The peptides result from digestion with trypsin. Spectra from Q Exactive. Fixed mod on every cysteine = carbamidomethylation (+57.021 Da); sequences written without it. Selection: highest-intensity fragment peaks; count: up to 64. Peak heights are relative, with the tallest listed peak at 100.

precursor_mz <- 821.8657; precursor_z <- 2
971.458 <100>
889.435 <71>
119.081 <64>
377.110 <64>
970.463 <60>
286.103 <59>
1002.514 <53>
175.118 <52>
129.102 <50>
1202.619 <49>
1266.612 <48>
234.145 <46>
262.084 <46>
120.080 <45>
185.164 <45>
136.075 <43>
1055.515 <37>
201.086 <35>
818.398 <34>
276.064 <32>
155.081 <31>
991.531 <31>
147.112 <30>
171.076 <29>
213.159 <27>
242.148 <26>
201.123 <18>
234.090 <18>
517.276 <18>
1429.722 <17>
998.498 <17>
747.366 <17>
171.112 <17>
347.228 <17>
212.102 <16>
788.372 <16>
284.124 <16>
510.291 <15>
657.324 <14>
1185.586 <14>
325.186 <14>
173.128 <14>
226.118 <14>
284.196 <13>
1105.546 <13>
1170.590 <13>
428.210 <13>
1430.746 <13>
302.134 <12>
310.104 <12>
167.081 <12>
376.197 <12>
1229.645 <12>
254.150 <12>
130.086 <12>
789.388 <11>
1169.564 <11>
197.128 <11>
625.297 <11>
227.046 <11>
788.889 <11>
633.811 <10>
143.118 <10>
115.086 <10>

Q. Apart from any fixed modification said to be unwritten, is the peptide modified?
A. Yes. On the peptide: oxidation on M10.

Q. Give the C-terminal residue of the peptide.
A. Lysine (K)

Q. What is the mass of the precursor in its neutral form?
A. The value is 1641.717 Da, the product of (m/z − 1.00728) and 2.

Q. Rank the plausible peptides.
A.
1. TCDPNGPLMM(+15.99)YISK [95%]

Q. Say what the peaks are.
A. 147.112 = y1, 234.145 = y2, 347.228 = y3, 510.291 = y4, 657.324 = y5, 788.372 = y6, 998.498 = y8, 1055.515 = y9, 1169.564 = y10, 1266.612 = y11, 633.811 = y11^2, 262.084 = b2, 377.110 = b3, 129.102 = y1-18, 130.086 = y1-17, 1202.619 = y11-64, 625.297 = y11-17^2, 234.090 = a2, 136.075 = immonium Y

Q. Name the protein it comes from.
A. Tr-type G domain-containing protein (PANT1444_LOCUS1157, A0A7S0E0A0), residues 369 to 382.